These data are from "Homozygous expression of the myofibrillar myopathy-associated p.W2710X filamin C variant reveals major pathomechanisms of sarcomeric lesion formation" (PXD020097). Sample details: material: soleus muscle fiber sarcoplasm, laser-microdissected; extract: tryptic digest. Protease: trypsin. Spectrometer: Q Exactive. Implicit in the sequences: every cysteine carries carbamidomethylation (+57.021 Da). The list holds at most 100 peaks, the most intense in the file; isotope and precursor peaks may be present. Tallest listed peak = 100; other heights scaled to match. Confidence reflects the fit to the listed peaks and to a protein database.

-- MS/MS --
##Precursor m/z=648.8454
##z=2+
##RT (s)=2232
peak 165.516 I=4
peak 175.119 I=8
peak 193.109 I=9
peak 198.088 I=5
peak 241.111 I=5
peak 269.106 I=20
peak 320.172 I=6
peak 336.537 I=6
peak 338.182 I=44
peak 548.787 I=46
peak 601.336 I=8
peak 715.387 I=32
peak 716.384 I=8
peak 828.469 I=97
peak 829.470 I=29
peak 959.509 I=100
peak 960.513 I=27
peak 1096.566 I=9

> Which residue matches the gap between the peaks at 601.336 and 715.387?
Peak-to-peak difference 114.051; matches asparagine (N), residue mass 114.043.

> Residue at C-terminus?
R = arginine.

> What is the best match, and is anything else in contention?
SLHMINVQAQR, probability 0.99

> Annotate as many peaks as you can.
- 175.119: y1
- 241.111: internal HM-CO
- 269.106: internal HM
- 320.172: b3-H2O
- 338.182: b3
- 548.787: y9 2+
- 601.336: y5
- 715.387: y6
- 716.384: y6 iso1
- 828.469: y7
- 829.470: y7 iso1
- 959.509: y8
- 960.513: y8 iso1
- 1096.566: y9

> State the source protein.
Nebulin (Neb, A0A571BF58), residues 7374 to 7384.